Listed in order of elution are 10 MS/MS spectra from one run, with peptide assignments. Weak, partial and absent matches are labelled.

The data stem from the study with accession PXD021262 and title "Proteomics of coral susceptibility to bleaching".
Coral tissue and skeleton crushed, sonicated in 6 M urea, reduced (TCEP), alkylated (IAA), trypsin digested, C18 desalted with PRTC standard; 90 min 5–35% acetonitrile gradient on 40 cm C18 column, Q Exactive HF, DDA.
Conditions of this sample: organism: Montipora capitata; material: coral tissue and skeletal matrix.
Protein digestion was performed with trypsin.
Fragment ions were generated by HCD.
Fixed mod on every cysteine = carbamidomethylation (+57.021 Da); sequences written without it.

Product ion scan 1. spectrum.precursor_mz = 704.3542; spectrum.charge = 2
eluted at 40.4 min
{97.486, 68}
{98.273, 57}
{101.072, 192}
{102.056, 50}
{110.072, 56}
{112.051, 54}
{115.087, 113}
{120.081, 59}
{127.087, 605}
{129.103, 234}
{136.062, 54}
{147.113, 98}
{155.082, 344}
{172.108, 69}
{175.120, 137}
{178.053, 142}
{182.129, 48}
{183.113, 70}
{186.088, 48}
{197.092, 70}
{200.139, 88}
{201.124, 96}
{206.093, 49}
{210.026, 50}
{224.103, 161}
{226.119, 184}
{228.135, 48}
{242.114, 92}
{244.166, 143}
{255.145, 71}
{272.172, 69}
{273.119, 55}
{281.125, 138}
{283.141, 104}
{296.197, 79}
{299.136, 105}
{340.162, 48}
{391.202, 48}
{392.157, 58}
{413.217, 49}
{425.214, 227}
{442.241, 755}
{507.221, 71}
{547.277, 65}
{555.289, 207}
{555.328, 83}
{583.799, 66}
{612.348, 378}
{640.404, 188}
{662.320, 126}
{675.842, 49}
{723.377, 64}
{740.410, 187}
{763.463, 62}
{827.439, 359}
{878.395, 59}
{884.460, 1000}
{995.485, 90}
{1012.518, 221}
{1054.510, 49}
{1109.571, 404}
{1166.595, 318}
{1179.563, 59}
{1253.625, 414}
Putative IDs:
  GPSGPQGSQGLP(ox)GPR (confidence 0.75)
  something else (confidence 0.25)
Annotated peaks: 175.12 is y1 +R; 272.17 is y2 +P; 442.24 is y4 +P(ox)G; 555.33 is y5 +L; 612.35 is y6 +G; 740.41 is y7 +Q; 827.44 is y8 +S; 884.46 is y9 +G; 1012.52 is y10 +Q; 1109.57 is y11 +P; 555.29 is y11^2; 1166.60 is y12 +G; 583.80 is y12^2; 1253.63 is y13 +S; 675.84 is y14^2 +P; 155.08 is b2 +GP; 242.11 is b3 +S; 299.14 is b4 +G; 255.15 is y2-17; 425.21 is y4-17; 723.38 is y7-17; 995.49 is y10-17; 224.10 is b3-18; 281.13 is b4-18; 507.22 is b6-17; 127.09 is a2; 186.09 is int(QG); 226.12 is int(PQ); 273.12 is int(QGS); 283.14 is int(GPQ); 340.16 is int(GPQG); 101.07 is imm. Q

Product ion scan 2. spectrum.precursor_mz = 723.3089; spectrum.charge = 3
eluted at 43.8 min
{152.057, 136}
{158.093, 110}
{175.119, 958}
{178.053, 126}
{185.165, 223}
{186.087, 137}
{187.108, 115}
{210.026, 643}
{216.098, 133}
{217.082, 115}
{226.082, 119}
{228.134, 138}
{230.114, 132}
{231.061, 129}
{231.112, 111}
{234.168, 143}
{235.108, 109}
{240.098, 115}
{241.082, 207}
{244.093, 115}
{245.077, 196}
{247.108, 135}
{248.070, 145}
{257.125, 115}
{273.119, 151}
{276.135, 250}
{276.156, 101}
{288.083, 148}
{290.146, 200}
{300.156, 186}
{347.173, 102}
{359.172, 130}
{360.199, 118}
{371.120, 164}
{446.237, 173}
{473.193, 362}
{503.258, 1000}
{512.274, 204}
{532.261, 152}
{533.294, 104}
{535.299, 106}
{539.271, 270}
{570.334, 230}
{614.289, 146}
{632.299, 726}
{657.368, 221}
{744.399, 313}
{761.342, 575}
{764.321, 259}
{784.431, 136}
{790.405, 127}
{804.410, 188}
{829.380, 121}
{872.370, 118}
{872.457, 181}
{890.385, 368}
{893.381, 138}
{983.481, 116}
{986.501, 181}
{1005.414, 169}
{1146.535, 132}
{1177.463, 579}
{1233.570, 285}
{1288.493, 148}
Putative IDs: unassigned

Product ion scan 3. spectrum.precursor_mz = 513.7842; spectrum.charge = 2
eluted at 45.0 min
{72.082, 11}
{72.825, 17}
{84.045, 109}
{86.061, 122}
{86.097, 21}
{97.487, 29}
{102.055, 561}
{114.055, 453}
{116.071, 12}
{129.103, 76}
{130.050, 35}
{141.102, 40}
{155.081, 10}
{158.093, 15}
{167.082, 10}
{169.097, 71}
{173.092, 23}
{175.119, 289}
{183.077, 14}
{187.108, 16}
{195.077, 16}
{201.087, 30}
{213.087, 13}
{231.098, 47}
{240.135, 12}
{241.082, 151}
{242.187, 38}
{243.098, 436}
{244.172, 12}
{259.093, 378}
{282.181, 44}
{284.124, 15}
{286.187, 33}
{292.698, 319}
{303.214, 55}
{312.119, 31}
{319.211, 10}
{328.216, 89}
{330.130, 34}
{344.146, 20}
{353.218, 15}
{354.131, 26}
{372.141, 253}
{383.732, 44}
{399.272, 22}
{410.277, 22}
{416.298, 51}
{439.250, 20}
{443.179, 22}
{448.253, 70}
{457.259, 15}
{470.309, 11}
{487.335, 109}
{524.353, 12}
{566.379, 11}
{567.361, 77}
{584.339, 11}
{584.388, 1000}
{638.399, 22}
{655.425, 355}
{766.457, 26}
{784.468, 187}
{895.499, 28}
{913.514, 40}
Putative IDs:
  EEAAHKLAR via the M+2 peak (confidence 0.95)
Annotated peaks: 175.12 is y1 +R; 487.34 is y4 +KLA; 244.17 is y4^2; 766.46 is y7 +AAH; 383.73 is y7^2; 895.50 is y8 +E; 448.25 is y8^2; 259.09 is b2 +EE; 330.13 is b3 +A; 158.09 is y1-17; 470.31 is y4-17; 439.25 is y8-18^2; 241.08 is b2-18; 312.12 is b3-18; 102.06 is a1; 231.10 is a2; 84.05 is imm. E-18; 86.10 is imm. L/I

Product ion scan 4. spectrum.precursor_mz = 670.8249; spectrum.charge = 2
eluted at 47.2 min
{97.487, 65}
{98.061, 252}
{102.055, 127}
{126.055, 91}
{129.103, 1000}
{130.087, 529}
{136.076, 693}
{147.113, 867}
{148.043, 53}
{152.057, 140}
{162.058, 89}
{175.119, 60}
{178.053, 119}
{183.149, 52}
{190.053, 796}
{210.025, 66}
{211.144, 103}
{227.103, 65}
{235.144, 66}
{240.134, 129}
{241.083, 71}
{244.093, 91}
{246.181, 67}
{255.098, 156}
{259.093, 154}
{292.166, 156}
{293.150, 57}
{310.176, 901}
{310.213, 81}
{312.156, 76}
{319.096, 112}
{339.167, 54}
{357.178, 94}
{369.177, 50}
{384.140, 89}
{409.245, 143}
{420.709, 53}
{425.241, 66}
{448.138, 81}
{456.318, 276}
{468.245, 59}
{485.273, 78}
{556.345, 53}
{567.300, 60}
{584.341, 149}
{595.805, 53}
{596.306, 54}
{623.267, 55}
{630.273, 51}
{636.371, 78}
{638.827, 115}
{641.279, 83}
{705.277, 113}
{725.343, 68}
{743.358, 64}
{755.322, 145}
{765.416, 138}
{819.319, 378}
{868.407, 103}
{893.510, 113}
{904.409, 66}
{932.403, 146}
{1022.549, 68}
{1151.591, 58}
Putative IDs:
  KQLN(deam)EDSSGAYK (confidence 0.35)
  KQ(deam)LNEDSSGAYK (confidence 0.35)
  something else (confidence 0.30)
Localization is not certain.
Annotated peaks (top candidate): 147.11 is y1 +K; 310.18 is y2 +Y; 485.27 is b4; 129.10 is y1-18; 130.09 is y1-17; 292.17 is y2-18; 293.15 is y2-17; 240.13 is b2-17; 468.25 is b4-17; 596.31 is b5-18; 357.18 is int(QLN(deam)); 102.06 is imm. E; 136.08 is imm. Y

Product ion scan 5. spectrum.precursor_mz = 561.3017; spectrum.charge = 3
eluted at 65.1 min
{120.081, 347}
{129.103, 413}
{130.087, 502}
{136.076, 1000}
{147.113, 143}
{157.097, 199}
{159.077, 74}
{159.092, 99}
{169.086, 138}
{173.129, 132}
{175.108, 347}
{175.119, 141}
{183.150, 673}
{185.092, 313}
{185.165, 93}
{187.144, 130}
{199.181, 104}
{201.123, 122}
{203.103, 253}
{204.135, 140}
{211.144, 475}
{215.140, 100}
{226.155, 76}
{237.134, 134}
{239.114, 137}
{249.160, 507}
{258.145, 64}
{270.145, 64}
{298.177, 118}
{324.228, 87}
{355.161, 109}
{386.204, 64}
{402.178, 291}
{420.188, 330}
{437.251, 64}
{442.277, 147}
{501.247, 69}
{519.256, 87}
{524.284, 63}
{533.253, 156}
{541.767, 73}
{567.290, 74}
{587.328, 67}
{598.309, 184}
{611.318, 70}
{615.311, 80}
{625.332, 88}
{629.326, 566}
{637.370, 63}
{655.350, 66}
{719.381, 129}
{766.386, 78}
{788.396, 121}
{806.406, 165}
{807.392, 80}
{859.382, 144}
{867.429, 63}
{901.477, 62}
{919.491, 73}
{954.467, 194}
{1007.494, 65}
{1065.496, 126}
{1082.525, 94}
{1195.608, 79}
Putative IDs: no confident match

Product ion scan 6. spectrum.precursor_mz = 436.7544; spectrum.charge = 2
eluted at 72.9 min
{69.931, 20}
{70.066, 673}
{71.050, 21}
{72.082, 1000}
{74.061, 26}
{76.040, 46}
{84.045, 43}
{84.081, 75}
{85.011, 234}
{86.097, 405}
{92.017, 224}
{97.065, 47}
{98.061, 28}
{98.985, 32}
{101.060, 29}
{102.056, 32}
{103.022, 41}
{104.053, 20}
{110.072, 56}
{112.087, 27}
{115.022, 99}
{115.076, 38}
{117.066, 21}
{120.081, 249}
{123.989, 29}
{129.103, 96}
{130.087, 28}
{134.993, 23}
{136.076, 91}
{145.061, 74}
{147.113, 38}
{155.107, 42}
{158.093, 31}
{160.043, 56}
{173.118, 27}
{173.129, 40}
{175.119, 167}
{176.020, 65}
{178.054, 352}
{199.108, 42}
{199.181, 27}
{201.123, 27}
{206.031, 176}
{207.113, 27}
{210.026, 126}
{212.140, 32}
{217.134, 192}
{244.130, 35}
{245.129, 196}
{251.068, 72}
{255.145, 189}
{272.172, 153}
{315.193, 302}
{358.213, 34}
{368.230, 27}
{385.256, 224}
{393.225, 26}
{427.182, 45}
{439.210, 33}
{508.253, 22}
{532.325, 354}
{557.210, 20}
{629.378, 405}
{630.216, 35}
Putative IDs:
  SGVPFLPR (confidence 0.99)
Annotated peaks: 175.12 is y1 +R; 272.17 is y2 +P; 385.26 is y3 +L; 532.33 is y4 +F; 629.38 is y5 +P; 315.19 is y5^2; 145.06 is b2 +SG; 244.13 is b3 +V; 158.09 is y1-17; 255.15 is y2-17; 368.23 is y3-17; 117.07 is a2; 217.13 is int(PF-28); 245.13 is int(PF); 358.21 is int(PFL); 70.07 is imm. P; 72.08 is imm. V; 86.10 is imm. L/I; 112.09 is imm. R-17; 120.08 is imm. F

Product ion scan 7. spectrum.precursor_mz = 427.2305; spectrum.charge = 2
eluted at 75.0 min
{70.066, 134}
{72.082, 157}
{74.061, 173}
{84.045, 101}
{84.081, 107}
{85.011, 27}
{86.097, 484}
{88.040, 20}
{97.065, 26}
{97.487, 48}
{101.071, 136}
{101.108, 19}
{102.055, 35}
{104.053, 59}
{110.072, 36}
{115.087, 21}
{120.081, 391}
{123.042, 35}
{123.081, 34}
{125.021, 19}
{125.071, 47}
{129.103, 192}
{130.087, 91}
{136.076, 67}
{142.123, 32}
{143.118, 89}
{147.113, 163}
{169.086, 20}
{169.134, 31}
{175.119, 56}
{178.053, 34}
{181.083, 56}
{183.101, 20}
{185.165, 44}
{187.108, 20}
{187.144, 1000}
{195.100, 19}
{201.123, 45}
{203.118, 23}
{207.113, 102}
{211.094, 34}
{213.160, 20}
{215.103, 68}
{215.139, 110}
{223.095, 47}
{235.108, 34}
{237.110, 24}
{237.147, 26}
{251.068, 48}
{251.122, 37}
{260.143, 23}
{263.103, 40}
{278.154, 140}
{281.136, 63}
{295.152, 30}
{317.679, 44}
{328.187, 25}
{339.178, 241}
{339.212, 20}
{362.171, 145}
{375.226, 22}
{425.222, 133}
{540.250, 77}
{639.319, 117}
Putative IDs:
  TLVDFMK (confidence 0.50)
  TIVDFMK (confidence 0.50)
The sequence fits with Ile and with Leu.
Annotated peaks (top candidate): 147.11 is y1 +K; 278.15 is y2 +M; 425.22 is y3 +F; 540.25 is y4 +D; 639.32 is y5 +V; 215.14 is b2 +TL; 129.10 is y1-18; 130.09 is y1-17; 260.14 is y2-18; 74.06 is a1; 187.14 is a2; 185.17 is int(LV-28); 187.11 is int(VD-28); 213.16 is int(LV); 215.10 is int(VD); 235.11 is int(DF-28); 263.10 is int(DF); 328.19 is int(LVD); 362.17 is int(VDF); 72.08 is imm. V; 84.08 is imm. K-17; 86.10 is imm. L/I; 88.04 is imm. D; 101.11 is imm. K; 104.05 is imm. M; 120.08 is imm. F

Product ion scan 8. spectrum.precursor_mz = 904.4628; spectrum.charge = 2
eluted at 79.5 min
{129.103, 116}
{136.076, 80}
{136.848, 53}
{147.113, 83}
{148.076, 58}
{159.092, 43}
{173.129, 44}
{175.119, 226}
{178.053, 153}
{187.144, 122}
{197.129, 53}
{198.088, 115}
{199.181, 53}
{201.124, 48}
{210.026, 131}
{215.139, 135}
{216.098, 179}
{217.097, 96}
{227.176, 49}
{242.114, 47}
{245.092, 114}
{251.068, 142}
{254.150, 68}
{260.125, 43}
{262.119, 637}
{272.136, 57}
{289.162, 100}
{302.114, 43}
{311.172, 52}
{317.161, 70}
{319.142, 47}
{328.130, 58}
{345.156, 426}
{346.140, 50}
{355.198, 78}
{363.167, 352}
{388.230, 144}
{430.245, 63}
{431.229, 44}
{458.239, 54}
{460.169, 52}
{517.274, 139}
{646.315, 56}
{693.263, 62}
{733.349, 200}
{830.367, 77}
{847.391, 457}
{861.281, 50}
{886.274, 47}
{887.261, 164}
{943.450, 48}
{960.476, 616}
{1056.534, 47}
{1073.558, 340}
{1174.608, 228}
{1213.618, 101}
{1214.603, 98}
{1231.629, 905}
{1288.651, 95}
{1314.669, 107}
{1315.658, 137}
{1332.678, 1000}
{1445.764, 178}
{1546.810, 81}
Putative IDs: unidentified

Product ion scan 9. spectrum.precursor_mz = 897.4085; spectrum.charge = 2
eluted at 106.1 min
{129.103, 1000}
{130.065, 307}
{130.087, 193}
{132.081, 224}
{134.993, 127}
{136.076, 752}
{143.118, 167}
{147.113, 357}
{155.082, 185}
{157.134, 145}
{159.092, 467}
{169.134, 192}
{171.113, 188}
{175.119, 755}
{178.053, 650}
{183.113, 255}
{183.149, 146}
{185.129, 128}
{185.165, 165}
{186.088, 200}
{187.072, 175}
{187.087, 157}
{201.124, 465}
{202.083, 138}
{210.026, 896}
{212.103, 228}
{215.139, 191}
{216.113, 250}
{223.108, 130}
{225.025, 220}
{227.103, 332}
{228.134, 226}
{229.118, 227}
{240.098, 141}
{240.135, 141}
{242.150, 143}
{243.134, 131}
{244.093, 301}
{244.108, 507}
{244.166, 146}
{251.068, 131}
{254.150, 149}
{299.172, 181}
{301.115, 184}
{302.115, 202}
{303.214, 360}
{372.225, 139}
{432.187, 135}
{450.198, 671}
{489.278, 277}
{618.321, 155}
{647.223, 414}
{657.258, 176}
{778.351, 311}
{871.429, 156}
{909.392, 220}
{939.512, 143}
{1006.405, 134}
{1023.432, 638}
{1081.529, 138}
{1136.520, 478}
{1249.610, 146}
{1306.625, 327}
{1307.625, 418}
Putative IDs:
  GWDQGLLNMCEGEKR via the M+1 peak (confidence 0.90)
  GWDQ(deam)GLLNMCEGEKR (confidence 0.05)
A deamidated peptide is hard to tell from a heavier isotope of the unmodified one.
Annotated peaks (top candidate): 175.12 is y1 +R; 303.21 is y2 +K; 489.28 is y4 +GE; 618.32 is y5 +E; 778.35 is y6 +C; 909.39 is y7 +M; 1023.43 is y8 +N; 1136.52 is y9 +L; 1249.61 is y10 +L; 1306.63 is y11 +G; 244.11 is b2 +GW; 1006.41 is y8-17; 216.11 is a2; 299.17 is int(QGL); 301.12 is int(DQG); 159.09 is imm. W; 1307.63 is y11 isotope

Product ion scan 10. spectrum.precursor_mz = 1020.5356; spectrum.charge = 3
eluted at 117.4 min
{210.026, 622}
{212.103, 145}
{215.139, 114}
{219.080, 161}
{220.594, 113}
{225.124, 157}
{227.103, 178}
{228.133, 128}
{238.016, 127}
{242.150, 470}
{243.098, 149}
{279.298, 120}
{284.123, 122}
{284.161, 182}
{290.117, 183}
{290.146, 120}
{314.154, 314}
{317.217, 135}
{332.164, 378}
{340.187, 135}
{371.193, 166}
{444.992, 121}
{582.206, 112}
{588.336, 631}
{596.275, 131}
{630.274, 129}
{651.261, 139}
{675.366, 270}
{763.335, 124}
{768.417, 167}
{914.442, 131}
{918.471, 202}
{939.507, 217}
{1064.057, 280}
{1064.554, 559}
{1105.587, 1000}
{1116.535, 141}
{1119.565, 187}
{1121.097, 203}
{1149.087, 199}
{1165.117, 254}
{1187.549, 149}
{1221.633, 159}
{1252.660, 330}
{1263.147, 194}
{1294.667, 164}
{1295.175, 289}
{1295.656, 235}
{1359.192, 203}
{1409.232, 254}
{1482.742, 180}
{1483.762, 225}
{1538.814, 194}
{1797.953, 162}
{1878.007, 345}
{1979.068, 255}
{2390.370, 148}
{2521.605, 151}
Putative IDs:
  ISMLATMGYITPEITGKFPGYLSP(ox)SAGLK (confidence 0.40)
  something else (confidence 0.60)
Annotated peaks: 317.22 is y3 +GLK; 588.34 is y6 +P(ox)SA; 675.37 is y7 +S; 1105.59 is y11; 1252.66 is y12 +F; 1538.81 is y15 +TGK; 1878.01 is y18 +PEI; 939.51 is y18^2; 1979.07 is y19 +T; 332.16 is b3 +ISM; 314.15 is b3-18; 242.15 is int(AGL); 290.12 is int(TMG); 340.19 is int(PEI)